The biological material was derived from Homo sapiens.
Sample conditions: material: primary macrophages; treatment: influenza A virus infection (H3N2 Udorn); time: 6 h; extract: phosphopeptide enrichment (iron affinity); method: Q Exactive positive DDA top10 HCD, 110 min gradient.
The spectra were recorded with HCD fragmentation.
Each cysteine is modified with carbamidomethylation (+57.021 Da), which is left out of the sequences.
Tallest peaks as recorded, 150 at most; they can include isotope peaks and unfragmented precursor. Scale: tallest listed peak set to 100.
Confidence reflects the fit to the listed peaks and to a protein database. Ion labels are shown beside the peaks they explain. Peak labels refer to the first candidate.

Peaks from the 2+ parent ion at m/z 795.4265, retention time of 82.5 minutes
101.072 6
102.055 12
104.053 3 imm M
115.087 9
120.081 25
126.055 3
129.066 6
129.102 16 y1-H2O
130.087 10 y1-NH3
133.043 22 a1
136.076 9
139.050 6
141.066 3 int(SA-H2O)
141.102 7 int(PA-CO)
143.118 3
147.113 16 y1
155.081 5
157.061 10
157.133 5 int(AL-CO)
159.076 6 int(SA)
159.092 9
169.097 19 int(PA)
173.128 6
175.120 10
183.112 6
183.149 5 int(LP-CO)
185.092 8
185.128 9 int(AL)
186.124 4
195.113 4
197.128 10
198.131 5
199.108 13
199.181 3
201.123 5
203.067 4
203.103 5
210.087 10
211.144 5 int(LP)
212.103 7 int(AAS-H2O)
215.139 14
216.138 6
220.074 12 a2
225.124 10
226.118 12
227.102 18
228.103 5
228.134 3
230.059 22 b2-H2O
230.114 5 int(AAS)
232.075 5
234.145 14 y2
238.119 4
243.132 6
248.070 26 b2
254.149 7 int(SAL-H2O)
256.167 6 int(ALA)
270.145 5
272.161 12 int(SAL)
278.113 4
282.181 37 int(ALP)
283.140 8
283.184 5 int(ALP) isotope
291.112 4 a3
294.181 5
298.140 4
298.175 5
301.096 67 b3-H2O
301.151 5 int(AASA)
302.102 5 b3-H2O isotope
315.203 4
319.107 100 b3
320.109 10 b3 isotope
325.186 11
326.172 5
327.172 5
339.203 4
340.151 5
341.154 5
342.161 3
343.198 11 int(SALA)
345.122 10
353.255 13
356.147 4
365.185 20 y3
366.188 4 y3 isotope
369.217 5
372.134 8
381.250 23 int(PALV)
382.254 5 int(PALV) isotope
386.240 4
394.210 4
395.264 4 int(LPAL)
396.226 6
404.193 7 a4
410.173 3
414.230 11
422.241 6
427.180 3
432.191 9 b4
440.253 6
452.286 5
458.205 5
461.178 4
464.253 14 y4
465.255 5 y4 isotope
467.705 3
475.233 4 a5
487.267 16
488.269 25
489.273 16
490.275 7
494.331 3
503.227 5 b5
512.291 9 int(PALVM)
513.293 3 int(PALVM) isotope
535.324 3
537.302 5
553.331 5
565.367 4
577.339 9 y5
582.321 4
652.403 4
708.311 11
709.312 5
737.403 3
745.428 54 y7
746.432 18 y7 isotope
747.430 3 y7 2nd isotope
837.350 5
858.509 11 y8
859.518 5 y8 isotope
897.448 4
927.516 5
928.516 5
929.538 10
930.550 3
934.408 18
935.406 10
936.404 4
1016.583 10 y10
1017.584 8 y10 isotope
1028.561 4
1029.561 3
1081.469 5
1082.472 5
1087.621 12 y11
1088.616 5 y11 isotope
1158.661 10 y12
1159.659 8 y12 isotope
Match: CSALAASALPALVMSK
Chance of being right: 0.99
Share of listed intensity explained: 54% | Protein: Large ribosomal subunit protein uL4 (RPL4, P36578) | Protein positions: 125-140 | Protein's organism: Homo sapiens | Measured neutral mass: 1588.838 Da | Order not fixed by the main ion series: C1-S2, S7-A8, P10-A11